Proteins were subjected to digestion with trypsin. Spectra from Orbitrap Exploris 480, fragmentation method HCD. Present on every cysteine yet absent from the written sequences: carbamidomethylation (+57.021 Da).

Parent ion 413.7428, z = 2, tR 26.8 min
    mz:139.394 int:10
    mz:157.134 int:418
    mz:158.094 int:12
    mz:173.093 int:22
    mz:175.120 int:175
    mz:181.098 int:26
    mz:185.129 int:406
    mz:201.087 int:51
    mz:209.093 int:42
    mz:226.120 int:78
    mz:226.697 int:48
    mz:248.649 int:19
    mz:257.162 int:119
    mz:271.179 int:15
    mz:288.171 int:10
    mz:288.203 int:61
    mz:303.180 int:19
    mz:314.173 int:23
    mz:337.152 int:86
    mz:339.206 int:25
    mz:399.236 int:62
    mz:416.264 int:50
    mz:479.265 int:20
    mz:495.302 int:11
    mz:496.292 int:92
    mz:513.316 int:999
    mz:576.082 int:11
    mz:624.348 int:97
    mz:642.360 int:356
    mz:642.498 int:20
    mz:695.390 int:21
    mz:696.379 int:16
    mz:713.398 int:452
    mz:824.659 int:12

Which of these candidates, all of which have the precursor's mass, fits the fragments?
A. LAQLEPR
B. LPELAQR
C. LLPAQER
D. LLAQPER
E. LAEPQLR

LAEPQLR (E). Matched b and y ions stand at 4 for A, 3 for B, 2 for C, 2 for D and 9 for E.

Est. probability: 99%
Interpreted peaks: 513.316 -> y4; 713.398 -> y6; 157.134 -> a2; 185.129 -> b2; 642.360 -> y5; 175.120 -> y1; 257.162 -> y4 2+; 624.348 -> y5-H2O; 496.292 -> y4-NH3; 226.120 -> int PQ; 399.236 -> y3-NH3; 288.203 -> y2; 201.087 -> int AE; 416.264 -> y3; 339.206 -> int PQL; 314.173 -> b3; 173.093 -> int AE-CO; 695.390 -> y6-H2O; 248.649 -> y4-NH3 2+; 271.179 -> y2-NH3; 158.094 -> y1-NH3